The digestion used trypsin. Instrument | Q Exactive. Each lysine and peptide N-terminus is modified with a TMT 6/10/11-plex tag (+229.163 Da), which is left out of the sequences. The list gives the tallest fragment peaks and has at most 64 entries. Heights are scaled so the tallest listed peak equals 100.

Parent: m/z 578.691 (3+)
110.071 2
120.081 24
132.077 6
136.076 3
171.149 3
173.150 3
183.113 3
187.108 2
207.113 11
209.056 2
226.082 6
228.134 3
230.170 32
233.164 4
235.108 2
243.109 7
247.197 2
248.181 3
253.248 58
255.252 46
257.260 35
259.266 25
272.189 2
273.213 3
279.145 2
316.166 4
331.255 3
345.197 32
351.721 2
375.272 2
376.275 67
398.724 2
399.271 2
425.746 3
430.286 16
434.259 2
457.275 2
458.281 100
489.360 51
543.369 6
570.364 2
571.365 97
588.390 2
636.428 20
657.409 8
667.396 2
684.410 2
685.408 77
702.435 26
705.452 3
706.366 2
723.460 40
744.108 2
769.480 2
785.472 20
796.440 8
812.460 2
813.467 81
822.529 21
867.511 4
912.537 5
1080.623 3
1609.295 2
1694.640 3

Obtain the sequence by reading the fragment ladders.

At charge 3+, a precursor m/z of 578.691 gives a neutral mass of 1733.051 Da.

y series, reading in from the C-terminus, initial value water plus a proton (19.018):
y1 376.275: +357.257 = K(+229.16)
y2 489.360: +113.085 = L/I
y3 636.428: +147.068 = F
y4 723.460: +87.032 = S
y5 822.529: +99.069 = V
From: last y ion; to: whole peptide (MH+); difference: 911.53 = a gap, not read here

Start at 1.007 (a proton) and follow the b series from the N-terminus:
b1 345.197: +344.190 = possibly D, after taking off the terminal +229.16
b2 458.281: +113.084 = L/I
b3 571.365: +113.084 = L/I
b4 685.408: +114.043 = N
b5 813.467: +128.059 = Q
b6 912.537: +99.070 = V

These singly charged ions give only part of the sequence: [344.190]LLNQVVSFLK. Read L as L or I.

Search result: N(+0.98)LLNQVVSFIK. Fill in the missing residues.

(+229.16)-N(+0.98) weighs 344.190, for the gap of 344.190.
The whole peptide comes to 1733.049 Da, against 1733.051 measured.

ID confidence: 99%
Labelled peaks: 376.275 = y_1, 489.360 = y_2, 636.428 = y_3, 723.460 = y_4, 822.529 = y_5, 345.197 = b_1, 458.281 = b_2, 571.365 = b_3, 685.408 = b_4, 813.467 = b_5, 912.537 = b_6, 705.452 = y_4-18, 667.396 = b_4-18, 796.440 = b_5-17, 1080.623 = b_8-18, 430.286 = a_2, 543.369 = a_3, 657.409 = a_4, 785.472 = a_5, 187.108 = int. VS, 207.113 = int. SF-28, 228.134 = int. LN, 235.108 = int. SF, 243.109 = int. NQ, 120.081 = immonium F, 230.170 = whole tag